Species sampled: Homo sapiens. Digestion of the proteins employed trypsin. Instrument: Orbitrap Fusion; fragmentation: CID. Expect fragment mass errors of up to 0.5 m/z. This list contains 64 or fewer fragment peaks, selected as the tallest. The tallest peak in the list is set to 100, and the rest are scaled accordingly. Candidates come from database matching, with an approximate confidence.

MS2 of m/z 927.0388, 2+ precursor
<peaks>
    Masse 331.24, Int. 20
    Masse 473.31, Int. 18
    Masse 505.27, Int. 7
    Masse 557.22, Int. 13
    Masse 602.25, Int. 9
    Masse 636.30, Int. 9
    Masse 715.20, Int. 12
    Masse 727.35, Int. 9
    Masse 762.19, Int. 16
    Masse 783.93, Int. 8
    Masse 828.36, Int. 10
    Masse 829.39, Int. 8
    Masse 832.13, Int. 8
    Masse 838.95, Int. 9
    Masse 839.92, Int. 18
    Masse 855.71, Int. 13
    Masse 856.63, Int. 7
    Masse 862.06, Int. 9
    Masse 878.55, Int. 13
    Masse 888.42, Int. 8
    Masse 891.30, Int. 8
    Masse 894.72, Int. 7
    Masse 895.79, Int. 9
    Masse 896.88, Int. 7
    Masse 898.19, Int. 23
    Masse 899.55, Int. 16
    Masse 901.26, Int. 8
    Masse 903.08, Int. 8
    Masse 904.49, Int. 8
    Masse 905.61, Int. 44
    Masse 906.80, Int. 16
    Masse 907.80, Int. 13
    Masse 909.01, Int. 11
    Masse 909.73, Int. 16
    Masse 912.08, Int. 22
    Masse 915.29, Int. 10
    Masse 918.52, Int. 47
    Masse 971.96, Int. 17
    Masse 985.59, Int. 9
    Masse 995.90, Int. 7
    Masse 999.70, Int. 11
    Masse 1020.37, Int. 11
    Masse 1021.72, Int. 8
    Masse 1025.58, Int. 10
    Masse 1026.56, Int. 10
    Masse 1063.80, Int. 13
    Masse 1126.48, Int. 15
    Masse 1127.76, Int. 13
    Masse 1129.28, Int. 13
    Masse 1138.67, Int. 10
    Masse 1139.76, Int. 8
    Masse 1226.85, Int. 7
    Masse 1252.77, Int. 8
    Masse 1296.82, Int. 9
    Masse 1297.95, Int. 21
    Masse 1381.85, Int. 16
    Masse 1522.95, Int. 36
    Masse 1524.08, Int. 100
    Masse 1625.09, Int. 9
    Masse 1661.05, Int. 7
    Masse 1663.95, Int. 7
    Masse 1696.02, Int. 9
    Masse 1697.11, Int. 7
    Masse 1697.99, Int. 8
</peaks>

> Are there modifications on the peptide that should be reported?
Yes. Modification list: a TMT 6/10/11-plex tag on the N-terminus and acetylation on K7.

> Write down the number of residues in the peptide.
Number of residues: 14.

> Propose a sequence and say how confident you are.
  [+229.1629]-TPEAVQK[+42.0106]LLEQGLR: high

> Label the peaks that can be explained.
b1 331.24, y4 473.31, b3 557.22, y5 602.25, y6 715.20, b5 727.35, y13++ 762.19, y7 828.36, b6 855.71, b6 iso1 856.63, parent-H2O++ 918.52, b7 1025.58, y9 1126.48, b8 1138.67, b8 iso1 1139.76, y11 1296.82, y13 1522.95, b13-H2O 1661.05

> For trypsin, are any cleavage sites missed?
Missed cleavages: none.

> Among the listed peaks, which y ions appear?
y4, y5, y6, y7, y9, y11 and y13.